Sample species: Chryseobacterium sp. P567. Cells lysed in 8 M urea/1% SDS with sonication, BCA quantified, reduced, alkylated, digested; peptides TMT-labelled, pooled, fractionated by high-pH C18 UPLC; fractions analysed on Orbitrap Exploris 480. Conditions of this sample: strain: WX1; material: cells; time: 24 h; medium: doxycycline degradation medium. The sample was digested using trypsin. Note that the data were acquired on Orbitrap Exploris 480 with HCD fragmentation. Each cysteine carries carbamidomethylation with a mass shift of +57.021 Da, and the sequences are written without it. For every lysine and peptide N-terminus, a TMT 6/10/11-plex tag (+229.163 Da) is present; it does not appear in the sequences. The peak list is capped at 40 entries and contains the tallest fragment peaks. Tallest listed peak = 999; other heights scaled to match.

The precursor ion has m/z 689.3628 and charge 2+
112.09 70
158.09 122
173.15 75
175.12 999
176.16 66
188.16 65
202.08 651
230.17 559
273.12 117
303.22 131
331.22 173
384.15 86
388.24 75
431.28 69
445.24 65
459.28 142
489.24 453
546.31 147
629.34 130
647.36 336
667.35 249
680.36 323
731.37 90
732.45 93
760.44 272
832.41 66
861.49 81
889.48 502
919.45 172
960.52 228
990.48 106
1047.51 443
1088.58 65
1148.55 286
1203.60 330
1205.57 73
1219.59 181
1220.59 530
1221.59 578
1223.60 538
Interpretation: TGASTLEAQDR
Confidence: almost certain, 99%
Competing matches: none
Theoretical neutral mass: 1376.7099 Da | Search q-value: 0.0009 | Neutral mass: 1376.711 Da | Cleavage: one end was not made by the enzyme
Matched peaks: 112.09 [imm R-17]; 158.09 [y1-17]; 175.12 [y1]; 230.17 [intact tag]; 273.12 [y2-17]; 303.22 [a1]; 331.22 [b1]; 388.24 [b2]; 431.28 [a3]; 459.28 [b3]; 489.24 [y4]; 546.31 [b4]; 629.34 [b5-18]; 647.36 [b5]; 680.36 [parent-18^2]; 731.37 [y6]; 732.45 [a6]; 760.44 [b6]; 832.41 [y7]; 861.49 [a7]; 889.48 [b7]; 919.45 [y8]; 960.52 [b8]; 990.48 [y9]; 1047.51 [y10]; 1088.58 [b9]; 1203.60 [b10]